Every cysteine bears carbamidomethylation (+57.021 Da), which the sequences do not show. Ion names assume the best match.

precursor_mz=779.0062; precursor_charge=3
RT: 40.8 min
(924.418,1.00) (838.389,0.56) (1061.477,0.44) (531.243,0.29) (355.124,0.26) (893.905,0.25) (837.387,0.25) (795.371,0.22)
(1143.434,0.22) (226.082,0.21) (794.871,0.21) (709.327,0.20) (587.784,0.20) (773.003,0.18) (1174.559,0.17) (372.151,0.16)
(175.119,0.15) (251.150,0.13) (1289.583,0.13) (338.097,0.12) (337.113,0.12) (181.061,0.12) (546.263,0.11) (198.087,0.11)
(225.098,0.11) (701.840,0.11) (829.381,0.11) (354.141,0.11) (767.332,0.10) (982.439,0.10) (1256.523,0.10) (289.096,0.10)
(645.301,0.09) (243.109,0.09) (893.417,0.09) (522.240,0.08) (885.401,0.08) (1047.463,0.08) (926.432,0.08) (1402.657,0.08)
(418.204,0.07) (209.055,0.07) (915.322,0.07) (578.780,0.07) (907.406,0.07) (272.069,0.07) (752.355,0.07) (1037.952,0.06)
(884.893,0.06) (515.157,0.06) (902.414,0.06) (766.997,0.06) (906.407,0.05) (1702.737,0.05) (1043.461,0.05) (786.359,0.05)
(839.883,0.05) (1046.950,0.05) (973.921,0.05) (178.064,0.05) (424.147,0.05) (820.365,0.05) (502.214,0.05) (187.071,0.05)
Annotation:
y1 175.119
y3 418.204
y4 546.263
y5 709.327
y6 837.387
y7 924.418
y8 1061.477
y8²⁺ 531.243
y9 1174.559
y9²⁺ 587.784
y10 1289.583
y10²⁺ 645.301
y11²⁺ 701.840
y13²⁺ 794.871
y14²⁺ 838.389
y15²⁺ 902.414
y16²⁺ 982.439
y17²⁺ 1046.950
b2 243.109
b3 372.151
y6-NH3 820.365
y7-H2O 906.407
y8-H2O 1043.461
y8-H2O²⁺ 522.240
y9-H2O²⁺ 578.780
y13-NH3²⁺ 786.359
y14-H2O²⁺ 829.381
y15-H2O²⁺ 893.417
y15-NH3²⁺ 893.905
y16-NH3²⁺ 973.921
y17-H2O²⁺ 1037.952
b2-H2O 225.098
b2-NH3 226.082
b3-H2O 354.141
b3-NH3 355.124
b4-NH3 515.157
b8-H2O 915.322
b10-H2O 1143.434
b11-H2O 1256.523
precursor-H2O³⁺ 773.003
int. GE 187.071
int. LH 251.150
int. CQ 289.096
y13²⁺ M+1 795.371
Best match: QNECQSGELDLHSQYQNER, 99%
Modified residues: only the fixed ones; Elemental formula: C93H143N31O38S; Calculated mass: 2333.9931 Da; Intensity explained: 82%; Bonds covered: 15 of 18; Neutral mass: 2333.997 Da

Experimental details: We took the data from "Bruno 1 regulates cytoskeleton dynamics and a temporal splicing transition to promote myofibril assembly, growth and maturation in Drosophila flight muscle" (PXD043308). Biological source: Drosophila melanogaster. Recorded for this sample: material: flight muscle. Proteolysis was carried out with trypsin. MS/MS on Q Exactive HF, fragmentation by HCD.